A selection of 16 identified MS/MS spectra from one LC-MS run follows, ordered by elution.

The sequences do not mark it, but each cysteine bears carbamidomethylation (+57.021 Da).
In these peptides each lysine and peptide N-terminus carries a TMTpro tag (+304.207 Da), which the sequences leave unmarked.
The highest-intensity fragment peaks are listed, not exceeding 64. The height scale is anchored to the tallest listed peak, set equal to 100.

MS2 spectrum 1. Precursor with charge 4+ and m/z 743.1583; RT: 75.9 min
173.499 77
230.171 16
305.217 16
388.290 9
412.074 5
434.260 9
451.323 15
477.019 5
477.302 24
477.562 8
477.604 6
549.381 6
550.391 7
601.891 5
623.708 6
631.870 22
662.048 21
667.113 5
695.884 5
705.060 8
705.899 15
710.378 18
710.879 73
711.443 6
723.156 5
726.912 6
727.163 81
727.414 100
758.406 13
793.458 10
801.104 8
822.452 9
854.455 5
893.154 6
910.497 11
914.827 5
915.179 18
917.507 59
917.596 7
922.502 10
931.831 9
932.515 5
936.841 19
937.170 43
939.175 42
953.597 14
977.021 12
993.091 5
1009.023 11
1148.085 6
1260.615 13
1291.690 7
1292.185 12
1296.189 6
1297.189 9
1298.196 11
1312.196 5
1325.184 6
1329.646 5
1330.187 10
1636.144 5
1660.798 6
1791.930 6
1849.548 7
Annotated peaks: y1 +K = 451.323; y2 +V = 550.391; y9++ = 854.455; y12++ +PPD = 1009.023; b1 +E = 434.260; b3 +SK = 953.597; b3++ = 477.302; b6++ +PPD = 631.870; b9+++ +SSK = 623.708; b10+++ +D = 662.048; b11+++ +E = 705.060; b12+++ +C = 758.406; y4-CH4SO = 793.458; y5-CH4SO = 922.502; y9-CH4SO++ = 822.452; y12-CH4SO++ = 977.021; prec-CH4SO++++ = 727.163; cleaved tag = 305.217; prec-CH4SO++++ isotope = 727.414
Candidate: ESKPPDSSKDECM(ox)VK 99%
Calculated mass: 2968.5992 Da | Error: +1.7 ppm | Bond coverage: 9 of 14 | Taxon: Bos taurus

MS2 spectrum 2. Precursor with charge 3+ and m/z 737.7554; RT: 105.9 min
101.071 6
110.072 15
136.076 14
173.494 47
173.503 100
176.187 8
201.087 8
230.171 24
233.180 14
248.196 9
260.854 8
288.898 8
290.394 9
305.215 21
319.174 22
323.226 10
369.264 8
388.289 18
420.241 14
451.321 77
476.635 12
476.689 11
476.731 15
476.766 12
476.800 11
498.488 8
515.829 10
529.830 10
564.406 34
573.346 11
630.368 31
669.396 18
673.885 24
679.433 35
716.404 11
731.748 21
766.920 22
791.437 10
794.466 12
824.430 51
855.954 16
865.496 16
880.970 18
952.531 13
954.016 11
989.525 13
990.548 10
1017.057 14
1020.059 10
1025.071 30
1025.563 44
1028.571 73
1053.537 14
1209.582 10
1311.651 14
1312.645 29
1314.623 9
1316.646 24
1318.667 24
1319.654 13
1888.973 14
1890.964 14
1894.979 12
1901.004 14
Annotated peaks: y1 +K = 451.321; y2 +I = 564.406; y3 +D = 679.433; y4 +D = 794.466; y5 +A = 865.496; y6 +S = 952.531; y6++ = 476.766; b1++ +K = 369.264; b4++ +SSF = 529.830; b5++ +S = 573.346; b6++ +N = 630.368; b7++ +S = 673.885; b9++ +AD = 766.920; b10++ +D = 824.430; b11++ +I = 880.970; prec-H2O+++ = 731.748; cleaved tag = 305.215
Candidate: KSSFSNSADDIK 99%
Calculated mass: 2210.2364 Da | Error: +3.6 ppm | Bond coverage: 9 of 11 | Taxon: Mus musculus

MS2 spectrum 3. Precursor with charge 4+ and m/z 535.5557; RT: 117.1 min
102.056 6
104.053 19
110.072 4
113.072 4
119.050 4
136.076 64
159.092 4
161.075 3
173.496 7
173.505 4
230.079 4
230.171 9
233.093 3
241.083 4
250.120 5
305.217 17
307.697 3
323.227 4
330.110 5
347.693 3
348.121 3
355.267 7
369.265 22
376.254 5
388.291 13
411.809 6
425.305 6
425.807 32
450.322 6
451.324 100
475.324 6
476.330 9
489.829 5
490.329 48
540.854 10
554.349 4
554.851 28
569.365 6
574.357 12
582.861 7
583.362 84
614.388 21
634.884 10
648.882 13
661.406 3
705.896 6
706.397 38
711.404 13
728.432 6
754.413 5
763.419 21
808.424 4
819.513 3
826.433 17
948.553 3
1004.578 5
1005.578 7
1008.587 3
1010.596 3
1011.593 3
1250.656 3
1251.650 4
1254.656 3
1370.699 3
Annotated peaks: y1 +K = 451.324; y2 +Y = 614.388; y2++ = 307.697; y3 +N = 728.432; b1++ +K = 369.265; b2++ +L = 425.807; b3++ +E = 490.329; b4++ +E = 554.851; b5++ +G = 583.362; b6++ +M = 648.882; b7++ +D = 706.397; b8++ +N = 763.419; y3-NH3 = 711.404; y4-NH3 = 826.433; b5-H2O++ = 574.357; b8-H2O++ = 754.413; int DN = 230.079; immonium E = 102.056; immonium M = 104.053; immonium Y = 136.076; cleaved tag = 305.217
Candidate: KLEEGMDNYK 99%
Calculated mass: 2138.1863 Da | Error: +3.4 ppm | Bond coverage: 9 of 9 | Taxon: Mus musculus

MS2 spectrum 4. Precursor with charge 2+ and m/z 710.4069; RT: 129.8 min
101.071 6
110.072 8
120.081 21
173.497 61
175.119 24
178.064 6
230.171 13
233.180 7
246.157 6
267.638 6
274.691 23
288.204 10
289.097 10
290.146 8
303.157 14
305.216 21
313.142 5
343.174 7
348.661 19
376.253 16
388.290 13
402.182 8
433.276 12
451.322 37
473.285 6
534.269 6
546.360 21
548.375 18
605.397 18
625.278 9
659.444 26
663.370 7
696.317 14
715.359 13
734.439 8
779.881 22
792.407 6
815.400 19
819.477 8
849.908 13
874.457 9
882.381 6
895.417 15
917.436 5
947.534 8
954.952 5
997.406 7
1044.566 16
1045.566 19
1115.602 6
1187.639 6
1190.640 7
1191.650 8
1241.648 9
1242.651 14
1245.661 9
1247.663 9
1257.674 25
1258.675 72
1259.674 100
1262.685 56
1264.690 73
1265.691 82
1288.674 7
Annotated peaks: y1 +R = 175.119; y2 +A = 246.157; y4 +LN = 473.285; y7 +ICQ = 874.457; y9 +GI = 1044.566; b1 +A = 376.253; b2 +G = 433.276; b3 +I = 546.360; b4 +I = 659.444; b5 +C = 819.477; b6 +Q = 947.534; y3-NH3 = 343.174; immonium Q = 101.071; cleaved tag = 305.216; y9 isotope = 1045.566
Candidate: AGIICQLNAR 90%
Calculated mass: 1418.7989 Da | Error: +0.3 ppm | Bond coverage: 8 of 9 | Taxon: Mus musculus
Likely co-fragmented peptide: CCAADDKEACFAVEGPK, 4+, precursor 710.86. Ions: y1 = 451.322; y2 = 548.375; y3 = 605.397; b2 = 625.278; b3 = 696.317; y4 = 734.439; b5 = 882.381; b6 = 997.406

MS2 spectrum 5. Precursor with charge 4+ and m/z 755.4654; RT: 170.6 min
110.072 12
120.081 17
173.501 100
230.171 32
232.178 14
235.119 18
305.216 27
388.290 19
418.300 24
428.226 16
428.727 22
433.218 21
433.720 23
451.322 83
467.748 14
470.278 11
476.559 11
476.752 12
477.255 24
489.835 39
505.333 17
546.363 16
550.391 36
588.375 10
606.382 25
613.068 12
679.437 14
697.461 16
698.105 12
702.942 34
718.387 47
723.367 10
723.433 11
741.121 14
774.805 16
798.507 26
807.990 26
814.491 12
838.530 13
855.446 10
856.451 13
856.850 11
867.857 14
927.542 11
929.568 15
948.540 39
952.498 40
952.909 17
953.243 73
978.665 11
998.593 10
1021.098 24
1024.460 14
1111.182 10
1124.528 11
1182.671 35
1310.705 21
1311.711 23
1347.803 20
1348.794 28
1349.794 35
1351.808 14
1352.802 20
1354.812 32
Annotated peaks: y1 +K = 451.322; y2 +V = 550.391; y3 +F = 697.461; y4 +T = 798.507; y6 +AE = 998.593; y8 +PS = 1182.671; y9++ +K = 807.990; y13++ = 1021.098; y15+++ +QK = 867.857; b1 +I = 418.300; b2 +Q = 546.363; b3 +K = 978.665; b3++ = 489.835; b7++ = 702.942; b8+++ +K = 613.068; b11+++ +PSA = 698.105; b12++ +E = 1111.182; b12+++ = 741.121; b13+++ +T = 774.805; b15+++ +FV = 856.850; immonium F = 120.081; cleaved tag = 305.216
Candidate: IQKPTLDKPSAETFVK 99%
Calculated mass: 3017.8271 Da | Error: +1.8 ppm | Bond coverage: 11 of 15 | Taxon: Mus musculus
Likely co-fragmented peptide: TVTLGGDVFDPHGTLSGGAR, 3+, precursor 754.40. Ions: b2 = 505.333; b3 = 606.382; y8 = 718.387; y9 = 855.446; b7 = 948.540; y10 = 952.498

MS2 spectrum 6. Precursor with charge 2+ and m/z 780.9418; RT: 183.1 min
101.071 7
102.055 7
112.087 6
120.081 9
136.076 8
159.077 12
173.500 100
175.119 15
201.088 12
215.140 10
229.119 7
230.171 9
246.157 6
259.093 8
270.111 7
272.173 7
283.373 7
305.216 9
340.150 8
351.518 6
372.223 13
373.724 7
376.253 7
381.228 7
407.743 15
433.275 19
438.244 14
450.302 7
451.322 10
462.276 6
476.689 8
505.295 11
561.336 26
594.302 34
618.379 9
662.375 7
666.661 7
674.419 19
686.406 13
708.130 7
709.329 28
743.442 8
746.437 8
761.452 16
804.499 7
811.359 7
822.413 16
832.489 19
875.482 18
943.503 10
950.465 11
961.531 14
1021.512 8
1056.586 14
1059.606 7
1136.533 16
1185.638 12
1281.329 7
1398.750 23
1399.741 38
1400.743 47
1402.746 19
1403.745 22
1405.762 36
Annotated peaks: y1 +R = 175.119; y2 +P = 272.173; y6 = 686.406; y8 +QE = 943.503; y9 +I = 1056.586; y10 +E = 1185.638; b1 +A = 376.253; b2 +E = 505.295; b3 +I = 618.379; b4 +Q = 746.437; b5 +E = 875.482; b7 +LA = 1059.606; immonium Q = 101.071; immonium E = 102.055; immonium R-NH3 = 112.087; cleaved tag = 305.216
Candidate: AEIQELAMVPR 90%
Calculated mass: 1559.8666 Da | Error: +1.6 ppm | Bond coverage: 8 of 10 | Taxon: Mus musculus

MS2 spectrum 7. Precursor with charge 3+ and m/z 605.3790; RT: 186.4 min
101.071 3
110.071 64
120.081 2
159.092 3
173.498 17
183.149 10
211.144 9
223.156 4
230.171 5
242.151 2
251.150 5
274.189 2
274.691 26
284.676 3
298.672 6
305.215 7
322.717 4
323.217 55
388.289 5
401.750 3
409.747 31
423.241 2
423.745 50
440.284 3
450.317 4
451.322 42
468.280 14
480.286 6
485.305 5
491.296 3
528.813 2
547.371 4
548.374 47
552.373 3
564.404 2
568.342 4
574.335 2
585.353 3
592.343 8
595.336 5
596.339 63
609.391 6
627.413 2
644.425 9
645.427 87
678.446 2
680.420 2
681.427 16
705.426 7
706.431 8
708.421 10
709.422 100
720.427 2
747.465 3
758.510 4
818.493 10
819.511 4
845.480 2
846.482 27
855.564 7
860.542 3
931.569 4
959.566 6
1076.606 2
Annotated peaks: y1 +K = 451.322; y2 +P = 548.374; y2++ = 274.691; y3 +P = 645.427; y3++ = 323.217; y4 +L = 758.510; y5 +P = 855.564; b1 +Y = 468.280; b2 +Q = 596.339; b3 +I = 709.422; b4 +H = 846.482; b4++ = 423.745; b5 +I = 959.566; b5++ = 480.286; b6++ +P = 528.813; b7++ +L = 585.353; y3-H2O = 627.413; a1 = 440.284; a2 = 568.342; a3 = 681.427; a5 = 931.569; int IP-CO = 183.149; int IP = 211.144; int IH-CO = 223.156; int QI = 242.151; int IH = 251.150; immonium Q = 101.071; immonium H = 110.071; cleaved tag = 305.215
Candidate: YQIHIPLPPK 99%
Calculated mass: 1813.1111 Da | Error: +2.2 ppm | Bond coverage: 9 of 9 | Taxon: Mus musculus

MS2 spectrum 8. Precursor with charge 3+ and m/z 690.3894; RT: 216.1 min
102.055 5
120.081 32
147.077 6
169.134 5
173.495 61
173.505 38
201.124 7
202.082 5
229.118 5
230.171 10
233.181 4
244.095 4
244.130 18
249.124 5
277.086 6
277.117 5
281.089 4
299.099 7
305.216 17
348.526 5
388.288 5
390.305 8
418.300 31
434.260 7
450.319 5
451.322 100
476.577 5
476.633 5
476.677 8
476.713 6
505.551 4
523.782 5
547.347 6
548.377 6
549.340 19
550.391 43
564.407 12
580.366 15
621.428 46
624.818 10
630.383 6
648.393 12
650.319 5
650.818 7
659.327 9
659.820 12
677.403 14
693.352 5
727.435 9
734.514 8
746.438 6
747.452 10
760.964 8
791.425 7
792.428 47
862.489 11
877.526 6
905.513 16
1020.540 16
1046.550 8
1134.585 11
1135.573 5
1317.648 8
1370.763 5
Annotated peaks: y1 +K = 451.322; y2 +V = 550.391; y3 +A = 621.428; y4 +I = 734.514; b1 +L = 418.300; b2 +M = 549.340; b3 +Q = 677.403; b4 +D = 792.428; b5 +L = 905.513; b6 +D = 1020.540; b7 +N = 1134.585; b9-H2O = 1317.648; a1 = 390.305; int SI = 201.124; int NS = 202.082; int DL = 229.118; int QD = 244.095; cleaved tag = 305.216
Candidate: LMQDLDNNSIAVK 99%
Calculated mass: 2068.1484 Da | Error: -1.0 ppm | Bond coverage: 11 of 12 | Taxon: Mus musculus

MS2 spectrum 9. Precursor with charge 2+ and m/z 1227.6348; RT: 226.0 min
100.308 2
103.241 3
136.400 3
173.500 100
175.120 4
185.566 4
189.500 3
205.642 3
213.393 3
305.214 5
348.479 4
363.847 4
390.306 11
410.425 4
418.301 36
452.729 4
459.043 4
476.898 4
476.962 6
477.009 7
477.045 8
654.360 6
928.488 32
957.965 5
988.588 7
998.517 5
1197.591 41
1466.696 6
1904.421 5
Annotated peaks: y1 +R = 175.120; y8 = 928.488; y11 +PGD = 1197.591; y14 +PGD = 1466.696; b1 +L = 418.301; b6 = 988.588; a1 = 390.306; cleaved tag = 305.214
Candidate: LPLCSLPGDPGDGPQTELQR 90%
Calculated mass: 2453.2545 Da | Error: +0.2 ppm | Bond coverage: 5 of 19 | Taxon: Mus musculus

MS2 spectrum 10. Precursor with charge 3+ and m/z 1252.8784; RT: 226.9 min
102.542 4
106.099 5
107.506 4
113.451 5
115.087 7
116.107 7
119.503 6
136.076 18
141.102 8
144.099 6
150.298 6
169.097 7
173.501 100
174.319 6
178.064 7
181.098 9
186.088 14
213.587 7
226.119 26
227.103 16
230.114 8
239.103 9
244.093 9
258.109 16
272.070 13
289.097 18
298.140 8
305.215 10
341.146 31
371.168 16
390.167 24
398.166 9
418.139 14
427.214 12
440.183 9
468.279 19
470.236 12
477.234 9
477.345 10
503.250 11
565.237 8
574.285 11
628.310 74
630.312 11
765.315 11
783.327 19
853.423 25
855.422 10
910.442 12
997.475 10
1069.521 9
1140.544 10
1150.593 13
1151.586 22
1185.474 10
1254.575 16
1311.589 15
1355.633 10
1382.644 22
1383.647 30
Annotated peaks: y2 +GY = 239.103; b1 +Y = 468.279; b2 +C = 628.310; b4 +PQ = 853.423; b5 +G = 910.442; b6 +S = 997.475; b9 +AAD = 1254.575; b10 +G = 1311.589; b11 +A = 1382.644; int GAP = 226.119; int SAA = 230.114; int ADG = 244.093; int AAD = 258.109; int EAP = 298.140; int DGAP = 341.146; int PEY = 390.167; int PAGDG = 398.166; int CQE = 418.139; int EYLA = 477.234; int PEYL = 503.250; int PEYLA = 574.285; immonium Y = 136.076; cleaved tag = 305.215; b11 isotope = 1383.647
Candidate: YCPQGSAADGAPAGDGQGEAPEYLAYCQEEAGY 90%
Calculated mass: 3755.5953 Da | Error: +4.8 ppm | Bond coverage: 9 of 32 | Taxon: Mus musculus

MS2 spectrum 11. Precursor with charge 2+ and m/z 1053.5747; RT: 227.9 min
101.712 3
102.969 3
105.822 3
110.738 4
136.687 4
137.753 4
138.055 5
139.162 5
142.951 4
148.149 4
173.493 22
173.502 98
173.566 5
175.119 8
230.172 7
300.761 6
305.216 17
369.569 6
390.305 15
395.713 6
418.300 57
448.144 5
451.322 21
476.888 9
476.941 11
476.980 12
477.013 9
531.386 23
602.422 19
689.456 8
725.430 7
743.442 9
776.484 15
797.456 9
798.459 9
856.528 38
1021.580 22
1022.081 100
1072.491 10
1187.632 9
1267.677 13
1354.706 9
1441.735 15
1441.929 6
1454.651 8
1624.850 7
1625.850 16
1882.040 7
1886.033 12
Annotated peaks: y1 +R = 175.119; y7 = 743.442; y8 +L = 856.528; b1 +I = 418.300; b2 +I = 531.386; b3 +A = 602.422; b4 +S = 689.456; b5 +S = 776.484; y7-H2O = 725.430; y16-CH4SO = 1624.850; a1 = 390.305; prec-CH4SO++ = 1021.580; cleaved tag = 305.216
Candidate: IIASSPDM(ox)DLPTVSALR 99%
Calculated mass: 2105.1363 Da | Error: -0.7 ppm | Bond coverage: 8 of 16 | Taxon: Mus musculus

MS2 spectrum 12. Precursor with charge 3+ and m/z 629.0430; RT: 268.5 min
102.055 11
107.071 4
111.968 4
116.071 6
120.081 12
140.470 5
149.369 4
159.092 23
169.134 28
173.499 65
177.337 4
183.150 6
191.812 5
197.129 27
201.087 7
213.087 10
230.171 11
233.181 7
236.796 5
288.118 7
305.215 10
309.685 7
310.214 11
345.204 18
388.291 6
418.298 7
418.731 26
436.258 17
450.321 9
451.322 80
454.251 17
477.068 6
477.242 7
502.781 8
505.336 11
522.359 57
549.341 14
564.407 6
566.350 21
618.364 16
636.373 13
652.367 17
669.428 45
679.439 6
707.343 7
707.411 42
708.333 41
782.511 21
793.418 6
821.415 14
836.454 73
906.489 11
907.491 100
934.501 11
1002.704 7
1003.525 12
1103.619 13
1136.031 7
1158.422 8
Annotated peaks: y1 +K = 451.322; y2 +A = 522.359; y3 +F = 669.428; y4 +L = 782.511; b1 +M = 436.258; b2 +I = 549.341; b3 +S = 636.373; b4 +A = 707.411; b5 +E = 836.454; b6 +A = 907.491; b8 +PV = 1103.619; y2-NH3 = 505.336; b3-H2O = 618.364; int PV-CO = 169.134; int PV = 197.129; int AE = 201.087; int SAE = 288.118; int PVL = 310.214; immonium E = 102.055; immonium F = 120.081; cleaved tag = 305.215
Candidate: MISAEAPVLFAK 99%
Calculated mass: 1884.1040 Da | Error: +1.7 ppm | Bond coverage: 10 of 11 | Taxon: Mus musculus

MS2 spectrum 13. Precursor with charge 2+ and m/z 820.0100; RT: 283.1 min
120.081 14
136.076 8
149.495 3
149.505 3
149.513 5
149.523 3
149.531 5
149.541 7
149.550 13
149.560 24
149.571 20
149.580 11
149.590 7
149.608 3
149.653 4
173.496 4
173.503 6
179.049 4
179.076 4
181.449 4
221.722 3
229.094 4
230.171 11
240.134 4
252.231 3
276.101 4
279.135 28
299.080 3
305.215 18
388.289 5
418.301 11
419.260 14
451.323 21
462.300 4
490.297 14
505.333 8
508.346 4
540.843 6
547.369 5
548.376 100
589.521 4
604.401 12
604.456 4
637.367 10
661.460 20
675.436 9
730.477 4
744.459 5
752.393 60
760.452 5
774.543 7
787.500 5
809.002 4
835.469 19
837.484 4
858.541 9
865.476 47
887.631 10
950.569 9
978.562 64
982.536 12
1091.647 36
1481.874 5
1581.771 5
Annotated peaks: y1 +K = 451.323; y2 +P = 548.376; y3 +L = 661.460; y4 +L = 774.543; y5 +L = 887.631; b1 +N = 419.260; b2 +A = 490.297; b3 +F = 637.367; b4 +D = 752.393; b5 +L = 865.476; b6 +L = 978.562; b7 +L = 1091.647; a2 = 462.300; a5 = 837.484; a6 = 950.569; immonium F = 120.081; cleaved tag = 305.215
Candidate: NAFDLLLPK 99%
Calculated mass: 1638.0002 Da | Error: +3.2 ppm | Bond coverage: 8 of 8 | Taxon: Mus musculus

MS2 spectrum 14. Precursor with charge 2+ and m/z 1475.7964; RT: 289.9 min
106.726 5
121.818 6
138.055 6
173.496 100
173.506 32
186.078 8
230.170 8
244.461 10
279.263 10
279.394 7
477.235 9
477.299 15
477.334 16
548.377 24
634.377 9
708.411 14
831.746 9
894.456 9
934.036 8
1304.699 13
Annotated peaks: y2 +PK = 548.377; y3 +C = 708.411; y5 +AD = 894.456; y9 = 1304.699; b3 +TLD = 634.377
Candidate: TLDLSNNQLTEIPAELADCPK 90%
Calculated mass: 2949.5614 Da | Error: +5.7 ppm | Bond coverage: 5 of 20 | Taxon: Mus musculus

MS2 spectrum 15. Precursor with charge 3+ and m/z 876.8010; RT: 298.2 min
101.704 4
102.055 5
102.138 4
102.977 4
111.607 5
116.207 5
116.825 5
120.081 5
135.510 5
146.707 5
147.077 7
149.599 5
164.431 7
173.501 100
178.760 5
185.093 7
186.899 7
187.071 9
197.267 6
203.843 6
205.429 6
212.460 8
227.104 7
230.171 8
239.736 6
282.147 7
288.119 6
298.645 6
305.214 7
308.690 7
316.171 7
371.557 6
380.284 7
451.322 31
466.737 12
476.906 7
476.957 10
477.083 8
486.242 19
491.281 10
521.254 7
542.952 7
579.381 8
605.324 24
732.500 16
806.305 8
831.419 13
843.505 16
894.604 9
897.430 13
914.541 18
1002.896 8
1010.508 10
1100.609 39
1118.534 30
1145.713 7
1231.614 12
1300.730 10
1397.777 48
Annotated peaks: y9 = 843.505; y10 +A = 914.541; y12 +GE = 1100.609; y14 +SI = 1300.730; y15 +P = 1397.777; b2 +AD = 491.281; b4 +GG = 605.324; b6 +PE = 831.419; b9 +TGE = 1118.534; b10 +L = 1231.614; int ETG = 288.119; immonium E = 102.055; cleaved tag = 305.214
Candidate: ADGGPETGELPSIGEATAALALAGR 90%
Calculated mass: 2627.3727 Da | Error: +3.2 ppm | Bond coverage: 9 of 24 | Taxon: Mus musculus

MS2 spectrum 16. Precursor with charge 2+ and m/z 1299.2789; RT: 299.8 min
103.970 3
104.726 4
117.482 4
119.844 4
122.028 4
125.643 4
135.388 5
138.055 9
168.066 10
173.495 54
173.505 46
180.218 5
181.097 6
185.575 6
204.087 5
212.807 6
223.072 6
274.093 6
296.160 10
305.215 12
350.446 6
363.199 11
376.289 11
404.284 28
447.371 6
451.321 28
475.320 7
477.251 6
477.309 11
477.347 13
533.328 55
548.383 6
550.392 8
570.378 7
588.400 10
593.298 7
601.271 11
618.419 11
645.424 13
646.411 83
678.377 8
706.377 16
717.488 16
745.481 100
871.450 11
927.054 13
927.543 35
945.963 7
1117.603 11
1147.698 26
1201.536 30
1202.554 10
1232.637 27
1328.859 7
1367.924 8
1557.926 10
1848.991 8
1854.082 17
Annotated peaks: y1 +K = 451.321; y2 +V = 550.392; y8 = 1147.698; y12 = 1557.926; b1 +V = 404.284; b2 +E = 533.328; b3 +L = 646.411; b4 +V = 745.481; a1 = 376.289; a3 = 618.419; a4 = 717.488; int PPT = 296.160; int PPTPAE = 593.298; cleaved tag = 305.215
Candidate: VELVPPTPAEIPTAIQSVK 90%
Calculated mass: 2596.5337 Da | Error: +3.7 ppm | Bond coverage: 8 of 18 | Taxon: Mus musculus

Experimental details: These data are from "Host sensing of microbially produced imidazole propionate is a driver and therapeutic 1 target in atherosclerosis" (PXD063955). Sampled organism(s): Mus musculus. The study tests whether the microbial metabolite imidazole propionate (ImP) drives atherosclerosis through the imidazoline-1 receptor in myeloid cells. Mouse bone marrow-derived macrophages and embryonic fibroblasts were treated in vitro with or without ImP (10 µM), with or without the receptor antagonist AGN192403, for 3 h, then analysed by proteomics and phosphoproteomics. enzyme=trypsin. Fragment spectra were generated by HCD and measured on Orbitrap Fusion.